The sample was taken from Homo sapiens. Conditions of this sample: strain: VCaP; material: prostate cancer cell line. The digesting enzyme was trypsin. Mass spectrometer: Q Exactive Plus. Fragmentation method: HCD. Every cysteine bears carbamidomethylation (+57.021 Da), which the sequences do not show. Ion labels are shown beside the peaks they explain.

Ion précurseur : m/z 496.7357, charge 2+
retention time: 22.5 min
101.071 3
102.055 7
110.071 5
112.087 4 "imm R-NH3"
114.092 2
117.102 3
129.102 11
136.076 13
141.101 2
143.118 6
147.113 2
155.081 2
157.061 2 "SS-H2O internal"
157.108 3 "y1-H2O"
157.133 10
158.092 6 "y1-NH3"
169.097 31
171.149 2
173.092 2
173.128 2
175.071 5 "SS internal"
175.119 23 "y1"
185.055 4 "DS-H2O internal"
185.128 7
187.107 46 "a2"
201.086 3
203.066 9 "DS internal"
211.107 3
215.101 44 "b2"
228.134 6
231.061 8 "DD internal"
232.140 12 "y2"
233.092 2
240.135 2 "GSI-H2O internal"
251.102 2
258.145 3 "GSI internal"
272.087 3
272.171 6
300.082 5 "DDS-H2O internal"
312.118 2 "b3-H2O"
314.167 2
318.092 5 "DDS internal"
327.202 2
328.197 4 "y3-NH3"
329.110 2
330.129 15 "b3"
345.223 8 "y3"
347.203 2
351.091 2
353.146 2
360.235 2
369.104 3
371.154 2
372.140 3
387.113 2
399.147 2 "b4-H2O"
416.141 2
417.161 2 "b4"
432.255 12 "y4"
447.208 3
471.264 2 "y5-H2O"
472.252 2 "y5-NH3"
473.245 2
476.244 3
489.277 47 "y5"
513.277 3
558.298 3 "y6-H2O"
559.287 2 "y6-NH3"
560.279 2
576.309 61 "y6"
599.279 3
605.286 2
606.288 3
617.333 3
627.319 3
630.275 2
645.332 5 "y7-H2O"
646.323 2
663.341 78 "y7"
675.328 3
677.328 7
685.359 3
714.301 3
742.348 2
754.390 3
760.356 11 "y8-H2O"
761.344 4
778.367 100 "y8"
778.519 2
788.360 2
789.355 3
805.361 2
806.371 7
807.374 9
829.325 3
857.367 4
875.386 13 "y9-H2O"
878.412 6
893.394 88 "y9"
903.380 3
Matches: {"VDDSSGSIGR": "confident"}
PTMs: none | Molecular formula: C38H65N13O18 | Precursor mass error: -0.2 ppm | Explained intensity: 72% | Source protein: Glycine--tRNA ligase (GARS1, P41250) | Species: Homo sapiens | Measured neutral mass: 991.457 Da
Apparently also in the isolation window: VQVVDEEGDQQHQEGKR (4+), giving b2 228.134, b3 327.202, y3 360.235, y5 617.333, y6 754.390